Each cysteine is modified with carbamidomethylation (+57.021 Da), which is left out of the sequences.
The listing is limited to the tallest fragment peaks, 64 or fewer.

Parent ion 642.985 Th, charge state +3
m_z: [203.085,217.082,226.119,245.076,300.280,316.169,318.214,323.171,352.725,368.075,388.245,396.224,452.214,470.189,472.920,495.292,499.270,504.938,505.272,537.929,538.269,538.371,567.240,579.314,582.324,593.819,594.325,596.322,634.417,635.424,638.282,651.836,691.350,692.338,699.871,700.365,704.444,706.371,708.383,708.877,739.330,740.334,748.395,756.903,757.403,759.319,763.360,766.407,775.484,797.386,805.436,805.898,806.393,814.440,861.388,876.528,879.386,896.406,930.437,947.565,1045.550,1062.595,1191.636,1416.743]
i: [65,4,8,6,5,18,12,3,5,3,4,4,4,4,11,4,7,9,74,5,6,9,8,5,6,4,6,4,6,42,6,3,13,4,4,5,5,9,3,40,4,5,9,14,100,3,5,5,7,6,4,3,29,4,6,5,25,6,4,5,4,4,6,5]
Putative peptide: MALPPQEDATAS[Phospho]PPR[Label:13C(6)]QK[Label:2H(4)]
How sure: 99%
Modifications: phosphorylation on S12, a heavy SILAC label on R15 and a SILAC label on K17; Share of listed intensity explained: 60%; Protein: Serine/arginine repetitive matrix protein 2 (SRRM2, Q9UQ35); Protein positions: 1168-1184
Annotated peaks: 757.403 -> y(14)-H3PO4++, 203.085 -> b(2)+, 635.424 -> y(5)+, 708.877 -> y(13)-H3PO4++, 806.393 -> y(14)++, 316.169 -> b(3)+, 318.214 -> y(5)++, 538.371 -> y(4)+, 226.119 -> PQ internal, 567.240 -> PPQED internal, 775.484 -> y(7)-H3PO4+, 245.076 -> ED internal, 538.269 -> y(14)+++ 13C, 797.386 -> y(14)-H2O++, 638.282 -> PPQEDA internal, 1191.636 -> y(11)-H3PO4+, 876.528 -> y(8)-H3PO4+, 537.929 -> y(14)+++, 704.444 -> y(6)-H3PO4+, 1416.743 -> y(13)-H3PO4+, 947.565 -> y(9)-H3PO4+, 352.725 -> y(6)-H3PO4++, 388.245 -> y(7)-H3PO4++, 217.082 -> ED-CO internal, 452.214 -> PPQE internal, 1062.595 -> y(10)-H3PO4+, 470.189 -> PQED internal, 596.322 -> y(11)-H3PO4++, 1045.550 -> y(9)+, 323.171 -> PPQ internal

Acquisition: This one is from Homo sapiens. The study asks why CD22BBz CAR T-cells respond poorly to antigen-low leukemia, using SILAC phosphoproteomics. CD22BBz CAR Jurkat cells were co-incubated for 15 minutes with NALM6 cells expressing wild-type or low CD22. Heavy and light CAR-Jurkat cells were mixed per replicate, with label-flip in two of four replicates. Sample conditions: strain: Jurkat (CD22BBz CAR clone) co-incubated with NALM6; material: cells; time: 15 min co-incubation; extract: phosphopeptides (TiO2 and Fe-NTA enrichment); fraction: high pH fraction 5. enzyme=trypsin. The measurements used Q Exactive HF-X as the mass spectrometer and HCD for fragmentation.